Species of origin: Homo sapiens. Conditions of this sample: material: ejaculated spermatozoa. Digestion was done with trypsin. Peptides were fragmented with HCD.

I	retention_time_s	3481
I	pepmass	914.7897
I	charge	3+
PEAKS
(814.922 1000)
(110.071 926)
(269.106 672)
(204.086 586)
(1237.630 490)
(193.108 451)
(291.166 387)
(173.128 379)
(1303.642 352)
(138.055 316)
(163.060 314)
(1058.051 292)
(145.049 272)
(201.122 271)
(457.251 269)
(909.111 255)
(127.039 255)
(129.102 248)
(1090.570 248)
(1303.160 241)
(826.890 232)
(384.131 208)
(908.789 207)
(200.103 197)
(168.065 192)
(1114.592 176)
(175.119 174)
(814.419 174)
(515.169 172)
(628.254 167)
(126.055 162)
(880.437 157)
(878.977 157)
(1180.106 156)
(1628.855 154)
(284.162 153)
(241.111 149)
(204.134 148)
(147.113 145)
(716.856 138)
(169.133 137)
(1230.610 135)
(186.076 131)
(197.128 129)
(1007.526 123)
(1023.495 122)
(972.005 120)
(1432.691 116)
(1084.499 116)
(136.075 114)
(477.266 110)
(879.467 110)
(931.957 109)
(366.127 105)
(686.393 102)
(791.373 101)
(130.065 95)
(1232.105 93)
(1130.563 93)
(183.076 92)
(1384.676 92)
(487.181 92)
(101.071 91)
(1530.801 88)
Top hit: HMDMLTAADRLPTQAPLSTSQSVSGK
Reliability: high
Bond coverage: 15 of 25; Observed mass: 2741.347 Da; Residues whose order the peaks leave open: A8-D9, R10-Q14, P16-L17, S18-Q21, S22-V23
Assigned peaks: y1 147.113, y2 204.134, y3 291.166, y5 477.266, y9 880.437, y11 1090.570, y17++ 878.977, y19++ 972.005, y20++ 1007.526, y21++ 1058.051, y22++ 1114.592, y23++ 1180.106, y24++ 1237.630, y25++ 1303.160, b2 269.106, b3 384.131, b4 515.169, b5 628.254, b14++ 791.373, b15++ 826.890, b17++ 931.957, y1-H2O 129.102, b3-H2O 366.127, a2 241.111, a4 487.181, precursor-H2O+++ 908.789, precursor-NH3+++ 909.111, internal-LS-CO 173.128, internal-QA 200.103, internal-LS 201.122, immonium Q 101.071, immonium H 110.071